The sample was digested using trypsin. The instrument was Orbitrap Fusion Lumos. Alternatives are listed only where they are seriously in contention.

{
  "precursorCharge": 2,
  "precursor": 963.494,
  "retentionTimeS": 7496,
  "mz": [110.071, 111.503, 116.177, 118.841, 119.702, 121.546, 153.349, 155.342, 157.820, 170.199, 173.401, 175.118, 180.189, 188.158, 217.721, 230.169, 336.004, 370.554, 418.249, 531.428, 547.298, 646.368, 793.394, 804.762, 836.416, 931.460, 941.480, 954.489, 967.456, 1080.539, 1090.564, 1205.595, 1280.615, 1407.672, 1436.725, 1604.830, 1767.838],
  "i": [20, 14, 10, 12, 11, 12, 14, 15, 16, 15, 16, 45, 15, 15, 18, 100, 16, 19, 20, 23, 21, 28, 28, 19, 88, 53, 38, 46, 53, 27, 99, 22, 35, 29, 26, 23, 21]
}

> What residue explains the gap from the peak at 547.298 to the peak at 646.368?
A difference of 99.070 is observed; it matches valine (V), residue mass 99.068.

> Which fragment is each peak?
{"y(1) +R": 175.118, "y(5)": 547.298, "y(6) +V": 646.368, "y(10)": 1090.564, "y(11) +D": 1205.595, "y(13) +TT": 1407.672, "b(2) +(+229.16)-ST": 418.249, "b(6)": 836.416, "b(7) +M": 967.456, "b(8) +I": 1080.539, "b(10) +AE": 1280.615, "b(12) +VG": 1436.725, "precursor-H2O^2": 954.489, "tag ion": 230.169}

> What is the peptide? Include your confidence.
(+229.16)-STTTTDMIAEVGPAFR
Est. probability: 0.99

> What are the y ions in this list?
y1, y5, y6, y10, y11 and y13.

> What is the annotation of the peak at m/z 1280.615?
The ion at m/z 1280.615 is b(10), corresponding to the first 10 residues (STTTTDMIAE), charge 1+.

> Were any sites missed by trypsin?
No missed cleavages.